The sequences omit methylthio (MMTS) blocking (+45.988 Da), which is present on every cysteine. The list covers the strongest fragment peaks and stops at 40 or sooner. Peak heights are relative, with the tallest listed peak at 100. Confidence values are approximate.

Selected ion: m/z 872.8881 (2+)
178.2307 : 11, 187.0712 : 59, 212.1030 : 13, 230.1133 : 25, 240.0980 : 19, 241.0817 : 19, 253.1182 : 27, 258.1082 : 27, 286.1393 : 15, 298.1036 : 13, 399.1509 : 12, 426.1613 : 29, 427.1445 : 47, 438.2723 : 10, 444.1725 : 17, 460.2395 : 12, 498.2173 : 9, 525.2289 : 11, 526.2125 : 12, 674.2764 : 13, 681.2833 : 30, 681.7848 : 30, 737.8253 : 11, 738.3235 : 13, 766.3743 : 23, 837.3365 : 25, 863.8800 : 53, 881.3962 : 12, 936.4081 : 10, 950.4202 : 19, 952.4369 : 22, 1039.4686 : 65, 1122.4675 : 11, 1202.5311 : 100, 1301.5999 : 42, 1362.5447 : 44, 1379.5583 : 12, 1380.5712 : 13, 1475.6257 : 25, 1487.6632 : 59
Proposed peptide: QEGEVYSADREDLYA, probability 99%
Mods: none
Calculated monoisotopic mass: 1743.7588 Da
Precursor error: +1.6 ppm
Explained intensity: 86%
Cleavages seen: 9 of 14
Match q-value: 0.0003
Source protein: Pre-mRNA-processing-splicing factor 8 (Prpf8, Q99PV0)
Organism: Mus musculus
Neutral mass: 1743.762 Da
Fragment ions:
178.2307 : 11 (none), 187.0712 : 59 (int EG), 212.1030 : 13 (none), 230.1133 : 25 (a_2), 240.0980 : 19 (b_2-H2O), 241.0817 : 19 (b_2-NH3), 253.1182 : 27 (y_2), 258.1082 : 27 (b_2), 286.1393 : 15 (int GEV), 298.1036 : 13 (b_3-NH3), 399.1509 : 12 (none), 426.1613 : 29 (b_4-H2O), 427.1445 : 47 (b_4-NH3), 438.2723 : 10 (none), 444.1725 : 17 (b_4), 460.2395 : 12 (none), 498.2173 : 9 (none), 525.2289 : 11 (b_5-H2O), 526.2125 : 12 (b_5-NH3), 674.2764 : 13 (none), 681.2833 : 30 (b_12-H2O²⁺), 681.7848 : 30 (b_12-H2O²⁺ isotope), 737.8253 : 11 (b_13-H2O²⁺), 738.3235 : 13 (b_13-NH3²⁺), 766.3743 : 23 (y_6), 837.3365 : 25 (none), 863.8800 : 53 (parent-H2O²⁺), 881.3962 : 12 (y_7), 936.4081 : 10 (none), 950.4202 : 19 (none), 952.4369 : 22 (y_8), 1039.4686 : 65 (y_9), 1122.4675 : 11 (none), 1202.5311 : 100 (y_10), 1301.5999 : 42 (y_11), 1362.5447 : 44 (b_12-NH3), 1379.5583 : 12 (b_12), 1380.5712 : 13 (b_12 isotope), 1475.6257 : 25 (b_13-NH3), 1487.6632 : 59 (y_13)

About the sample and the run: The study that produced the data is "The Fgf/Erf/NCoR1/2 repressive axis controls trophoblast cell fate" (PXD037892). This one is from Mus musculus. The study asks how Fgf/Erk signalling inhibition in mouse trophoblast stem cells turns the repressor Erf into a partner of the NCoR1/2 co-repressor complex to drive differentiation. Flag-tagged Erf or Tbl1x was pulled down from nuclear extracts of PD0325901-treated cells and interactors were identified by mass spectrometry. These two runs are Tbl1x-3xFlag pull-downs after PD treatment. Recorded for this sample: strain: TSGFP trophoblast stem cell line; material: trophoblast stem cells; genotype: Tbl1x-3xFlag overexpression; treatment: PD0325901; dose: 3 µM; extract: anti-FLAG co-immunoprecipitation of nuclear extract, on-bead digest; method: Orbitrap Fusion Lumos. Protease used: trypsin. Ions fragmented via HCD.